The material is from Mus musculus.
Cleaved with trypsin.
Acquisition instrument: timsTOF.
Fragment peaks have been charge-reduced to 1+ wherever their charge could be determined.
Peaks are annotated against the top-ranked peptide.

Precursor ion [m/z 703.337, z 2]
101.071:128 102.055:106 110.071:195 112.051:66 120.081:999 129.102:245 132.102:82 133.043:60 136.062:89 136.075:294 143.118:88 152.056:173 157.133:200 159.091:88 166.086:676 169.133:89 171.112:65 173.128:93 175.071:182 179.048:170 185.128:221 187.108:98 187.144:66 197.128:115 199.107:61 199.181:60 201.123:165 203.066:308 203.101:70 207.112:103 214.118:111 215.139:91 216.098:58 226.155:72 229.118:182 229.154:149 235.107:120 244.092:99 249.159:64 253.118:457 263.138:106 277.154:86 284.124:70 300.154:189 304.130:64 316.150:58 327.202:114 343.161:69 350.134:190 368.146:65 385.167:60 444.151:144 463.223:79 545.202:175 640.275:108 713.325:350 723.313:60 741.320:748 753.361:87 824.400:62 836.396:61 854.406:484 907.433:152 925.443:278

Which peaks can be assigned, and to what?
m/z 120.08: immonium F
m/z 133.04: immonium C(cam)
m/z 157.13: IA-28 internal
m/z 166.09: y1
m/z 169.13: PV-28 internal
m/z 171.11: a2
m/z 175.07: DS-28 internal
m/z 185.13: IA internal
m/z 197.13: PV internal
m/z 199.11: b2
m/z 201.12: ID-28 internal
m/z 203.07: DS internal
m/z 229.12: ID internal
m/z 235.11: y2-18
m/z 253.12: y2
m/z 284.12: PAD internal
m/z 300.15: AID internal
m/z 316.15: IDS internal
m/z 350.13: y3-18
m/z 368.15: y3
m/z 385.17: b4
m/z 444.15: PADC[Carbamidomethyl] internal
m/z 463.22: y4-18
m/z 545.20: b5
m/z 640.28: PADC[Carbamidomethyl]PV internal
m/z 713.33: a7
m/z 723.31: b7-18
m/z 741.32: b7
m/z 836.40: b8-18
m/z 854.41: b8
m/z 907.43: b9-18
m/z 925.44: b9

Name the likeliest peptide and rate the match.
TPADC[Carbamidomethyl]PVIAIDSF (confidence 0.99)

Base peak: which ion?
m/z 120.081 corresponds to immonium F, i.e. the immonium ion of phenylalanine.

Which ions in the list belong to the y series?
y1, y2 and y3.

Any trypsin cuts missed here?
Missed cleavages: none.

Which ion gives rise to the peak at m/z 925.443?
You are looking at b9 at m/z 925.443, which corresponds to the first 9 residues (TPADCPVIA), charge 1+.